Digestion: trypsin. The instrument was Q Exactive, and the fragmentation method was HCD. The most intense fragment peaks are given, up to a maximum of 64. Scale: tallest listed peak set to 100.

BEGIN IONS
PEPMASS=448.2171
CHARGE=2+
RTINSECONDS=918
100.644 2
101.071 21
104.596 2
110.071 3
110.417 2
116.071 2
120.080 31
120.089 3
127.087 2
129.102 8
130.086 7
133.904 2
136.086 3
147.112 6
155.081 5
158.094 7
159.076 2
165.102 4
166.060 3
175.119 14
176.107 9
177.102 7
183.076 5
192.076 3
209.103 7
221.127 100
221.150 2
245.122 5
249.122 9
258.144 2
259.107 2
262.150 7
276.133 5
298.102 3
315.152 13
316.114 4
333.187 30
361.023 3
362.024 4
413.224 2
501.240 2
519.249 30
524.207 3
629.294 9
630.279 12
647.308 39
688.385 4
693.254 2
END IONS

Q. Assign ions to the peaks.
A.
ion	m/z
a2	221.127
y6	647.308
F immonium	120.080
y3	333.187
y5	519.249
Q immonium	101.071
y1	175.119
y6-18^2	315.152
y6-17	630.279
y6-18	629.294
b2	249.122
y1-17	158.094
y2	262.150
internal FQ	276.133
y2-17	245.122
internal AS	159.076
y5-18	501.240

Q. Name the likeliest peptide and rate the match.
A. TFQADASR - 95%